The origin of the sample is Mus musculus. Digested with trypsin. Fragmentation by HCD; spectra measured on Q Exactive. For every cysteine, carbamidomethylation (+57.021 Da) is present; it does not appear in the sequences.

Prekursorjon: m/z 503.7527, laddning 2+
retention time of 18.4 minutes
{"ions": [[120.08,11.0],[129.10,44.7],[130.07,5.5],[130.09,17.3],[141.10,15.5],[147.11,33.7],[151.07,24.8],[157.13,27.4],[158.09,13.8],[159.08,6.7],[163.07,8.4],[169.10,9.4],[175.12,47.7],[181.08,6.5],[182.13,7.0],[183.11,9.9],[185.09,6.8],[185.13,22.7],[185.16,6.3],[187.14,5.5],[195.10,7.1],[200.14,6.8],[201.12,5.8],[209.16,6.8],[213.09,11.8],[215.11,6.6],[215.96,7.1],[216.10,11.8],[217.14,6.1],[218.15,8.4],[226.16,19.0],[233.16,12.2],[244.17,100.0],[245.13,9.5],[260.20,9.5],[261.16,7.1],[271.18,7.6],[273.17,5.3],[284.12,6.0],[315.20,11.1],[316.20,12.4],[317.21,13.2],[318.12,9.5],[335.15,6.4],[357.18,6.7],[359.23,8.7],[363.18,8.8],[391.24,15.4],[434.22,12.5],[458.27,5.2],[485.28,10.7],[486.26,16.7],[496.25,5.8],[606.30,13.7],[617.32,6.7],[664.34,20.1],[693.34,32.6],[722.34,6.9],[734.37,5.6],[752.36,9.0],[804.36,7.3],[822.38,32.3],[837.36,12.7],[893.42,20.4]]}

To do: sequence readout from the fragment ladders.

Taking the precursor at m/z 503.7527 with its charge of 2+, we get a neutral mass of 1005.491 Da.

With water plus a proton (19.018) as the starting point, the y ladder from the C-terminus reads:
y1 175.12: +156.10 = R
y2 335.15: +160.03 = C(+57.02)
y3 434.22: +99.07 = V
y5 606.30: +172.08 = a gap that may be A + T (this step gives no order)
y6 693.34: +87.04 = S
y7 822.38: +129.04 = E
y8 893.42: +71.04 = A
From the final y ion to the full peptide (MH+): 113.08 = L/I

Putting the steps together: LAES[172.08 Da]VCR. This is not a full sequence. Mass does not tell L from I, so L stands for either.

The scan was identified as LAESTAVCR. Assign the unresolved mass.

Gap 172.08 -> TA (172.085)
Total: 1005.491 Da calculated, 1005.491 Da from the precursor.

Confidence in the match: almost certain, 99%
Peaks accounted for: 175.12 -> y1, 693.34 -> y6, 822.38 -> y7, 157.13 -> a2, 185.13 -> b2, 893.42 -> y8, 158.09 -> y1-NH3, 606.30 -> y5, 434.22 -> y3, 318.12 -> y2-NH3, 804.36 -> y7-H2O, 335.15 -> y2